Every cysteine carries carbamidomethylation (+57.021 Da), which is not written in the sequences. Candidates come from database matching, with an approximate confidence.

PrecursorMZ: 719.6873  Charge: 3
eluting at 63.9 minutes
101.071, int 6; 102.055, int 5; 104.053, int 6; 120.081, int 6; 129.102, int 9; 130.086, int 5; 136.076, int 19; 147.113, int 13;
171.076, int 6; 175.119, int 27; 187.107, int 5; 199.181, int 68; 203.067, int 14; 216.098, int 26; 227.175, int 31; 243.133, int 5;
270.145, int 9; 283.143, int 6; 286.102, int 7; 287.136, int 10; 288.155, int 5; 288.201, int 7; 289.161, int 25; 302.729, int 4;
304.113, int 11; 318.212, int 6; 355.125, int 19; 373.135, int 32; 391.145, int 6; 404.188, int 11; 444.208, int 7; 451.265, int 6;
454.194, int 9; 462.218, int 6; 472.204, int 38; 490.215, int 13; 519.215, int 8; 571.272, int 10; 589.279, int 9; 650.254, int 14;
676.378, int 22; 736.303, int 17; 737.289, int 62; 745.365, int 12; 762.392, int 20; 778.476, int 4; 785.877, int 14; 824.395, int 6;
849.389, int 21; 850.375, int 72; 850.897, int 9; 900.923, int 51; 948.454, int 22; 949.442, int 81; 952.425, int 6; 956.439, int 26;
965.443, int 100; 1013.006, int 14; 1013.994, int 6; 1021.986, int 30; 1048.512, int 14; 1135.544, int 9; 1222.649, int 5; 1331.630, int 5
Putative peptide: QVQTHVSNTNVVLSMDN[Deamidated]NR (prob. 80%); QVQTHVSNTNVVLSMDNN[Deamidated]R (prob. 5%)
Same sequence; the site is what is uncertain.
Protein: Keratin, type II cytoskeletal 79 (KRT79, Q5XKE5); Protein positions: 289-307; Species: Homo sapiens
Assignments, assuming the first: {"a(1)": 101.071, "imm M": 104.053, "y(1)": 175.119, "int(VS)": 187.107, "int(NT)": 216.098, "y(2)": 289.161, "y(3)": 404.188, "y(4)": 519.215, "y(5)": 650.254, "y(6)": 737.289, "b(7)-18": 762.392, "y(7)": 850.375, "y(15)^2+": 850.897, "y(8)": 949.442, "y(9)": 1048.512}

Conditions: Sample species: Homo sapiens. Fragment ions were generated by HCD.